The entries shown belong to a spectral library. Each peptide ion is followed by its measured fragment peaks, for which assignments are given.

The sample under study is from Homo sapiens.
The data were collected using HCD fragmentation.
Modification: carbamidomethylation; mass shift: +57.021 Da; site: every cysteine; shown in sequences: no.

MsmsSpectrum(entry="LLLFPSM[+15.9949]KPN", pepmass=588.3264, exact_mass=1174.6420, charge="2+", mass_to_charge=[120.081, 129.102, 136.075, 147.112, 173.128, 175.118, 187.144, 199.180, 213.992, 227.175, 232.002, 233.165, 241.997, 251.102, 255.018, 256.002, 261.160, 274.012, 276.137, 284.008, 294.181, 295.237, 332.126, 336.119, 340.258, 341.146, 345.167, 358.206, 374.244, 387.129, 394.937, 396.223, 405.138, 418.702, 419.203, 423.150, 425.245, 429.978, 442.275, 453.973, 454.973, 455.966, 460.220, 465.959, 466.986, 471.988, 479.962, 480.958, 491.741, 496.994, 505.240, 507.969, 541.344, 592.273, 607.297, 625.329, 654.428, 672.299, 689.325, 753.494, 772.394, 836.400, 840.527, 949.475], h=[14, 10, 42, 4, 3, 4, 5, 45, 18, 91, 10, 19, 5, 5, 28, 16, 5, 11, 5, 27, 4, 5, 9, 5, 38, 5, 40, 8, 4, 3, 3, 11, 20, 4, 9, 5, 9, 12, 54, 4, 9, 28, 30, 14, 8, 4, 17, 24, 4, 21, 4, 11, 38, 5, 4, 24, 98, 11, 100, 21, 9, 22, 25, 16], label=["imm(F)", "", "", "", "", "", "", "a2", "", "b2", "", "", "", "", "", "", "", "", "", "", "", "", "internal PSM[+15.9949]", "", "b3", "", "y6^2+", "y3", "internal LLF", "", "", "", "", "y7^2+", "", "", "", "", "", "", "", "", "internal PSM[+15.9949]K", "", "", "", "", "", "", "", "y4", "", "", "y5", "", "y6-CH4SO", "", "y6-NH3", "y6", "", "y7-CH4SO", "y7", "", "y8"])
Probability: 0.99

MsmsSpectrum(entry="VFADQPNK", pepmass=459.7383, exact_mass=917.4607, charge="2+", mass_to_charge=[110.071, 120.073, 120.081, 129.065, 129.102, 130.086, 136.075, 142.939, 147.076, 147.113, 155.082, 160.079, 164.921, 167.056, 169.842, 172.971, 173.093, 175.119, 191.118, 212.104, 219.114, 219.150, 225.043, 226.118, 235.119, 239.095, 247.145, 261.156, 297.559, 297.856, 299.061, 315.129, 319.950, 334.039, 340.198, 341.183, 358.167, 358.209, 401.879, 410.204, 462.201, 468.255, 469.243, 486.267, 497.279, 601.297, 655.302, 672.333, 776.348, 777.347, 819.398], h=[2, 3, 63, 1, 12, 3, 4, 3, 1, 5, 2, 1, 7, 4, 1, 1, 2, 4, 2, 7, 3, 83, 9, 3, 2, 10, 23, 4, 2, 2, 4, 3, 2, 11, 4, 9, 2, 57, 2, 9, 2, 10, 22, 13, 2, 22, 2, 100, 3, 3, 45], label=["", "", "imm(F)", "", "y1-H2O", "y1-NH3", "", "", "", "y1", "", "", "", "", "", "", "", "", "internal FA-CO", "internal PN", "internal FA", "a2", "", "internal QP", "", "", "b2", "y2", "", "", "", "internal ADQ", "", "", "y3-H2O", "y3-NH3", "", "y3", "", "y7^2+", "internal FADQ", "y4-H2O", "y4-NH3", "y4", "", "y5", "y6-NH3", "y6", "", "", "y7"])
Probability: 0.99

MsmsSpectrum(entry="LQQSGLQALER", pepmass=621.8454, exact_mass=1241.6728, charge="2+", mass_to_charge=[129.103, 131.118, 146.093, 175.120, 197.129, 198.088, 199.072, 208.098, 214.156, 216.099, 225.124, 239.114, 240.098, 242.151, 257.124, 259.177, 304.162, 327.131, 341.184, 353.183, 366.141, 369.179, 370.211, 384.152, 386.206, 417.247, 439.230, 440.220, 452.223, 457.246, 469.240, 488.284, 492.269, 496.251, 497.236, 501.274, 514.265, 547.293, 547.785, 556.298, 565.300, 568.275, 595.821, 596.314, 598.330, 599.319, 604.327, 613.335, 616.343, 696.336, 721.362, 729.429, 769.412, 786.449, 855.476, 856.467, 873.481, 966.509, 983.531, 984.517, 1001.541, 1095.551, 1112.575, 1129.604], h=[2, 23, 1, 8, 1, 1, 1, 5, 3, 3, 16, 1, 3, 41, 3, 2, 7, 1, 3, 3, 2, 2, 7, 4, 2, 7, 1, 1, 2, 2, 2, 18, 15, 1, 4, 2, 1, 1, 4, 19, 2, 2, 2, 1, 2, 4, 7, 2, 18, 1, 2, 8, 1, 30, 2, 1, 56, 2, 9, 18, 100, 2, 13, 2], label=["", "", "", "y1", "", "internal QS-H2O", "", "", "a2", "internal QS", "b2-NH3", "", "", "b2", "internal QQ", "", "y2", "", "", "b3-NH3", "", "", "b3", "", "internal QSGL", "y3", "b4-H2O", "b4-NH3", "", "b4", "", "y4", "y9-H2O^2+", "b5-H2O", "b5-NH3", "y9^2+", "b5", "", "", "y10-H2O^2+", "y10^2+", "", "", "", "y5-H2O", "y5-NH3", "", "parent-NH3^2+", "y5", "", "", "y6", "", "y7", "y8-H2O", "", "y8", "", "y9-H2O", "y9-NH3", "y9", "", "y10-NH3", "y10"])
Probability: 0.99

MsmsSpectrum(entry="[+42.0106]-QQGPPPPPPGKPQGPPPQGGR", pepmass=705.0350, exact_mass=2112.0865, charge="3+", mass_to_charge=[126.055, 127.087, 129.102, 143.081, 155.081, 167.118, 170.092, 171.076, 188.104, 195.113, 226.118, 236.105, 252.135, 264.100, 281.124, 283.142, 283.176, 297.608, 299.134, 311.136, 321.118, 322.108, 339.131, 356.156, 380.229, 394.173, 436.183, 453.209, 495.756, 521.952, 522.285, 551.312, 554.303, 586.650, 611.327, 636.838, 673.806, 685.371, 693.030, 696.802, 708.381, 733.897, 755.871, 762.356, 765.398, 782.423, 796.324, 830.949, 879.481, 879.971, 907.991, 963.562, 964.532, 990.512, 1038.777, 1123.614, 1272.679, 1369.741, 1370.703, 1371.749, 1466.794, 1467.796, 1502.473, 1563.837], h=[19, 9, 9, 11, 16, 7, 5, 5, 7, 14, 4, 5, 9, 5, 7, 5, 6, 5, 10, 8, 4, 4, 10, 6, 13, 8, 14, 5, 11, 11, 15, 6, 22, 19, 5, 16, 34, 65, 5, 10, 9, 98, 8, 8, 16, 100, 4, 49, 5, 15, 23, 5, 4, 34, 6, 4, 15, 13, 12, 4, 14, 16, 4, 7], label=["", "internal GP-CO", "", "a1", "internal GP", "internal PP-CO", "", "b1", "", "internal PP", "internal PQ", "", "internal GPP", "", "b2-H2O", "internal QGP", "internal PGK", "", "b2", "", "", "", "b3-NH3", "b3", "internal PPGK", "", "b4-NH3", "b4", "y10^2+", "", "", "", "", "y18^3+", "y6", "y13^2+", "", "y14^2+", "", "", "y7", "y15^2+", "", "", "y8", "y16^2+", "", "y17^2+", "y18^2+", "", "y19^2+", "", "", "y10", "", "", "y13", "y14", "", "", "y15", "y15 M+1", "", "y16"])
Probability: 0.99

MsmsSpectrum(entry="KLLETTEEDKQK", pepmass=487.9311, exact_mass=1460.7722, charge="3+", mass_to_charge=[120.081, 129.102, 130.086, 136.076, 147.113, 157.097, 175.119, 176.107, 185.092, 185.128, 197.165, 199.181, 203.103, 207.113, 213.124, 215.139, 221.128, 225.160, 226.119, 227.175, 231.097, 240.134, 242.150, 242.187, 243.134, 244.129, 244.166, 246.181, 257.161, 258.145, 259.651, 275.172, 313.673, 338.243, 350.134, 355.271, 372.188, 373.172, 403.266, 406.704, 426.221, 444.290, 470.273, 483.221, 484.313, 501.231, 513.252, 518.293, 567.351, 585.361, 611.307, 626.338, 629.329, 647.336, 668.398, 686.408, 718.368, 741.364, 758.368, 776.380, 812.398, 877.428, 978.473, 1107.522], h=[8, 100, 11, 33, 21, 7, 24, 5, 5, 5, 14, 14, 6, 12, 5, 12, 5, 5, 5, 11, 5, 10, 6, 5, 16, 11, 6, 6, 10, 12, 5, 18, 5, 5, 10, 7, 5, 5, 15, 6, 5, 5, 5, 6, 8, 6, 15, 15, 9, 7, 5, 10, 8, 20, 8, 6, 6, 17, 8, 16, 11, 7, 14, 6], label=["", "y1-H2O", "y1-NH3", "", "y1", "", "", "", "", "", "", "", "", "", "", "", "", "b2-NH3", "", "", "", "", "", "b2", "", "", "", "", "y2-H2O", "y2-NH3", "y4^2+", "y2", "", "b3-NH3", "", "b3", "internal DKQ", "internal EDK", "y3", "", "", "", "", "", "b4", "internal EDKQ", "", "y4", "b5-H2O", "b5", "", "", "y5-H2O", "y5", "b6-H2O", "b6", "", "", "y6-H2O", "y6", "", "y7", "y8", "y9"])
Probability: 0.99